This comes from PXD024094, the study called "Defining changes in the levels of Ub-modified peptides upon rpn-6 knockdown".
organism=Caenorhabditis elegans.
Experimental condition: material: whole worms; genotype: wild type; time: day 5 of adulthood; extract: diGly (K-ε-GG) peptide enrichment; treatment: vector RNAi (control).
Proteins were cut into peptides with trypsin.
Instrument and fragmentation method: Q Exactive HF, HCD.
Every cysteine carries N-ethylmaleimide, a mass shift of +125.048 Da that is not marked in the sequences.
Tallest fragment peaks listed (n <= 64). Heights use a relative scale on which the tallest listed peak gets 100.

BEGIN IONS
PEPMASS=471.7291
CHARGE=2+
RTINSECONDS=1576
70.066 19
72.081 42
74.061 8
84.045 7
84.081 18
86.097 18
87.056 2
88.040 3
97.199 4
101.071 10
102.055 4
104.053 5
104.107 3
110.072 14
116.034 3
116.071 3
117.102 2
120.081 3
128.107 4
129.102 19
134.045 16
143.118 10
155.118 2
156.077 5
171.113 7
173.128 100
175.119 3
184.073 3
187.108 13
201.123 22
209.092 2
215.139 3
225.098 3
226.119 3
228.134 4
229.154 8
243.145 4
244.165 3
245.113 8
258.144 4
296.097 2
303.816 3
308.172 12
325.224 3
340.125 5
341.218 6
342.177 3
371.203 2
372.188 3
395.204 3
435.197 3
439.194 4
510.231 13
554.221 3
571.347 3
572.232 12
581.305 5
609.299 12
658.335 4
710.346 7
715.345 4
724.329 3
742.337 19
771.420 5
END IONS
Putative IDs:
1) TVAVHSDVD: probable
Elemental formula: C39H63N11O16 | Precursor error: -1.9 ppm | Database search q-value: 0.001 | Source protein: Propionyl-CoA carboxylase alpha chain, mitochondrial (pcca-1, Q19842) | Position in protein: 75-83
Annotated peaks: 72.08: immonium V | 74.06: a1 | 88.04: immonium D | 110.07: immonium H | 116.03: y1-H2O | 134.05: y1 | 143.12: internal VA-CO | 171.11: internal VA | 173.13: a2 | 201.12: b2 | 225.10: internal HS | 244.17: a3 | 308.17: internal AVH | 340.13: internal HSD | 395.20: internal AVHS | 439.19: internal VHSD | 554.22: y5-H2O | 572.23: y5 | 710.35: b7 | 724.33: y7-H2O | 742.34: y7